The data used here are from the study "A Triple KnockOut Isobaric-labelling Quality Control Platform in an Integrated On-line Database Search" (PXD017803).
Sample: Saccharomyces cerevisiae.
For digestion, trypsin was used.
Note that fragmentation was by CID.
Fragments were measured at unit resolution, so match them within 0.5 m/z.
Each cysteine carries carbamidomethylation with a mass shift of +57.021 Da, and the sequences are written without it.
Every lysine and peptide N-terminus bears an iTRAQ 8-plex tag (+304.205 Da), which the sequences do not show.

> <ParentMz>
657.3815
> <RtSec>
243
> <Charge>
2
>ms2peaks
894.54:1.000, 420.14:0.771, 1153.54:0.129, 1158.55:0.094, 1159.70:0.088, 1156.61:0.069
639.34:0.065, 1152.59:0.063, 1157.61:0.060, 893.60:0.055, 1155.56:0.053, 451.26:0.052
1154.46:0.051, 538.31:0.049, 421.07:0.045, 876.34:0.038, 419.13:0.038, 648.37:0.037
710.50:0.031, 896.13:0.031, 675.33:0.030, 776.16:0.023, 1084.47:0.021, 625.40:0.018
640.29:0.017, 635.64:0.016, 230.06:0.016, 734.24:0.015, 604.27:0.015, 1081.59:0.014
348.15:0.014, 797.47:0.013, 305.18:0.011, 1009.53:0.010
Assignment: DPSATSK
Estimated confidence: high, 99%
Modifications: only the fixed ones | Molecular formula: C42[13C]14H96N14[15N]2O19 | Precursor mass error: +2.8 ppm | Intensity explained: 70% | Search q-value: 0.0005 | Protein: U3 small nucleolar RNA-associated protein MPP10 (MPP10, P47083) | Residues: 19-25 | Protein's organism: Saccharomyces cerevisiae
Assigned peaks: y6 = 894.54 | b1 = 420.14 | y3 = 639.34 | y1 = 451.26 | y2 = 538.31 | b1 isotope = 421.07 | y6-H2O = 876.34 | parent-H2O++ = 648.37 | y4 = 710.50 | b4 = 675.33 | y3 isotope = 640.29 | b3 = 604.27